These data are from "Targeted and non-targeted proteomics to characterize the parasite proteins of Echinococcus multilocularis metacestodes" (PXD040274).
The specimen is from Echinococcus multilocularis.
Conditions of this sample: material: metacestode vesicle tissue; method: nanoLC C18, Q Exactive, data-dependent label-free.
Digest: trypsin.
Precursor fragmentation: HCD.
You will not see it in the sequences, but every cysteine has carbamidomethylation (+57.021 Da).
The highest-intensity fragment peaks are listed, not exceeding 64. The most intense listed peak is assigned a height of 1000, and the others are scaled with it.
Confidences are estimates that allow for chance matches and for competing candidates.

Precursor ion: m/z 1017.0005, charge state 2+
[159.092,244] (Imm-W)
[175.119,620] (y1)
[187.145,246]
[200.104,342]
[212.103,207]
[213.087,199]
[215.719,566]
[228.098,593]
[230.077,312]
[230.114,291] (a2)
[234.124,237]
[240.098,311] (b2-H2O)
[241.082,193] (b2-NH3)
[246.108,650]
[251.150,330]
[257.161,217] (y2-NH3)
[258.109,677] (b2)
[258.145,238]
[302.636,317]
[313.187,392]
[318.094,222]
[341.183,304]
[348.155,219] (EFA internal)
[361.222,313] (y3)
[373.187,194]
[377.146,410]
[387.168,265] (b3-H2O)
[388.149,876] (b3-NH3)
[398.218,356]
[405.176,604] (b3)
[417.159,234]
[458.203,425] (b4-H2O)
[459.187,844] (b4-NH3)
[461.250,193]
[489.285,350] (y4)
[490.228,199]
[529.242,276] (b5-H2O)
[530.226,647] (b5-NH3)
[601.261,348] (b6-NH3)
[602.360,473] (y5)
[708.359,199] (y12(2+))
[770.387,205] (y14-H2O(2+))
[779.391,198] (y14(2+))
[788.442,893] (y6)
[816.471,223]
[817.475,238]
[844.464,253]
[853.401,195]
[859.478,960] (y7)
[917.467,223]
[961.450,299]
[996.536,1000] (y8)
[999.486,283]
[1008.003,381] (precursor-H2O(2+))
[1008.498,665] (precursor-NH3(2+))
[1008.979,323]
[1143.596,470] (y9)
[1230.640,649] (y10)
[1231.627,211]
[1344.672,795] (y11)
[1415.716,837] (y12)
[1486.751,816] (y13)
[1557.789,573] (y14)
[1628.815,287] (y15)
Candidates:
#1 QEFAAAANSFHAWLQSVR	99%
Formula: C92H133N27O26; Mass error: -2.5 ppm; Explained intensity: 66%; Source protein: Spectrin alpha actinin (EmuJ_000151600, A0A087VZH0); Location: 2171-2188; Organism: Echinococcus multilocularis; Precursor neutral mass: 2031.986 Da; Residues whose order the peaks leave open: Q1-E2, S16-V17